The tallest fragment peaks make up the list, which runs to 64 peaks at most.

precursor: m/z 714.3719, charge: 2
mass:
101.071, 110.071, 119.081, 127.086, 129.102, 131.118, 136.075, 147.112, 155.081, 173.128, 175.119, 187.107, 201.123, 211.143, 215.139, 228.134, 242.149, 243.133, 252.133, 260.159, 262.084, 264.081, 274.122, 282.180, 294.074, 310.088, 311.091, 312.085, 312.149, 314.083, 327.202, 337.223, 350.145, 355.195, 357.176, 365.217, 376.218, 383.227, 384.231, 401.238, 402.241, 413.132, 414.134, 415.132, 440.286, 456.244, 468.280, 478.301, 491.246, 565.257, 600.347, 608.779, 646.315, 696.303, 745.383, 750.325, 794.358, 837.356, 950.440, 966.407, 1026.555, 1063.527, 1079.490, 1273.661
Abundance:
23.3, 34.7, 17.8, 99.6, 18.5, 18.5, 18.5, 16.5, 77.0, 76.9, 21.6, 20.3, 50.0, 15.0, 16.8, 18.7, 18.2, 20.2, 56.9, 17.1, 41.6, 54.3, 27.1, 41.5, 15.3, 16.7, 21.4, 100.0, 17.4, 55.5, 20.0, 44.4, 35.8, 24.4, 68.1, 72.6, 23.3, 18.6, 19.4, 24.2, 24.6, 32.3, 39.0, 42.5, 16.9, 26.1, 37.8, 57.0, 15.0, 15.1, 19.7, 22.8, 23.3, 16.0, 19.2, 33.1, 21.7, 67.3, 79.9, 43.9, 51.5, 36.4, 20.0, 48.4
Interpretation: GPPLIISGSDDGTAK
Probability correct: 0.99
PTMs: none
Elemental formula: C61H102N16O23
Monoisotopic mass: 1426.7304 Da
Mass error: -0.8 ppm
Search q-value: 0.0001
Ion assignments:
- 127.086: a2
- 129.102: y1-H2O
- 147.112: y1
- 155.081: b2
- 201.123: y2-NH3
- 252.133: b3
- 337.223: a4
- 365.217: b4
- 376.218: y4
- 478.301: b5
- 491.246: y5
- 750.325: y8
- 837.356: y9
- 950.440: y10
- 1063.527: y11
- 1273.661: y13

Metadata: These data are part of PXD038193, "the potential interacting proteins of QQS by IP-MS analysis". Organism of origin: Arabidopsis thaliana. Recorded for this sample: material: anthers; time: flower stage 12-15; genotype: QQS overexpression (35S:QQS-Flag); extract: anti-FLAG immunoprecipitation. Digest: trypsin. Fragment spectra were generated by HCD and measured on LTQ.